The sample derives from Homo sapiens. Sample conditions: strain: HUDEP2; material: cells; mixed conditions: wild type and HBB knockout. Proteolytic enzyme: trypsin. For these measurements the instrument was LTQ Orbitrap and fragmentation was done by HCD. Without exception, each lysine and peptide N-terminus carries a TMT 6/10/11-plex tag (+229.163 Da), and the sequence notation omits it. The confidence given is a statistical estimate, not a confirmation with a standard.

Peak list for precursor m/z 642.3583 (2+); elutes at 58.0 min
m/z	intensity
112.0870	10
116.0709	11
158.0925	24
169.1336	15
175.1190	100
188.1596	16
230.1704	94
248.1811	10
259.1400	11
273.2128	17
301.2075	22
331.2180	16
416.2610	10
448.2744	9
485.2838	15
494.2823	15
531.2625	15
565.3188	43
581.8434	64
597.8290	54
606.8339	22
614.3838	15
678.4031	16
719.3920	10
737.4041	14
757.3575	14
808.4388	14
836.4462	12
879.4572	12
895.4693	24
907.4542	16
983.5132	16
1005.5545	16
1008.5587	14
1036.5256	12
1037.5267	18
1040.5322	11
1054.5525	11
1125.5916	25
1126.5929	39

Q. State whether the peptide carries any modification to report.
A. No, nothing to report.

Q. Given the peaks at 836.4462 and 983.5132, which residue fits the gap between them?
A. The spacing comes out at 147.0670. That corresponds to phenylalanine (F), residue mass 147.0684.

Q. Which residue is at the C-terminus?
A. Arginine, written R.

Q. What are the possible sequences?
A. AFTTSASLTR (confidence 0.90)

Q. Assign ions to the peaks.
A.
y1	175.1190
y8	836.4462
y9	983.5132
b1	301.2075
b2	448.2744
b5	737.4041
b6	808.4388
b7	895.4693
b8	1008.5587
y1-NH3	158.0925
y2-NH3	259.1400
b5-H2O	719.3920
a1	273.2128
immonium R-NH3	112.0870
tag ion	230.1704